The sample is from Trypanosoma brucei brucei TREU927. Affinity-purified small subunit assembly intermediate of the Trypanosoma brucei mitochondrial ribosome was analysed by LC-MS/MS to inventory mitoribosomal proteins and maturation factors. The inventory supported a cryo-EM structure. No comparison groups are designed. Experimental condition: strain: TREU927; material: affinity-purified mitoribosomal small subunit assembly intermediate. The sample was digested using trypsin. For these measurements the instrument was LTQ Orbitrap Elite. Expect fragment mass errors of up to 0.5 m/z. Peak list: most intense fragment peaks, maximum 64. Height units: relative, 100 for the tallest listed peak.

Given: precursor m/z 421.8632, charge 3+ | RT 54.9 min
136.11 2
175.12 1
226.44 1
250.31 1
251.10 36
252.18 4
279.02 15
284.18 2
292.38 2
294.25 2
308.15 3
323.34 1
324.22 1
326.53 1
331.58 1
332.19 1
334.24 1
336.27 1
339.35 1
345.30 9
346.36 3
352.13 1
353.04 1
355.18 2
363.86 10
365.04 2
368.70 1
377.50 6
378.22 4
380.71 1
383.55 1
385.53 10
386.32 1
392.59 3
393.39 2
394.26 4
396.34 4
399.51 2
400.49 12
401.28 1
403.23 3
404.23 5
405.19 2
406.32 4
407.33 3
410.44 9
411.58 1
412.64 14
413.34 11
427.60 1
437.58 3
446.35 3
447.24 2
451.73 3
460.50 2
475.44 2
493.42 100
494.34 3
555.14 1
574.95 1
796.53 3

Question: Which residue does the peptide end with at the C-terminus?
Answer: R, that is, arginine.

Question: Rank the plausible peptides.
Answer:
- DYWHWMGLR (99%)

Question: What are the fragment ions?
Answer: a2 = 251.10, b2 = 279.02, y3 = 345.30, b5-H2O++ = 385.53, y6++ = 400.49, y7++ = 493.42

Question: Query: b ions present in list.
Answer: b2.

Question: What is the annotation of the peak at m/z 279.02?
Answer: The identity of the m/z 279.02 peak is b2: the first 2 residues (DY), charge 1+.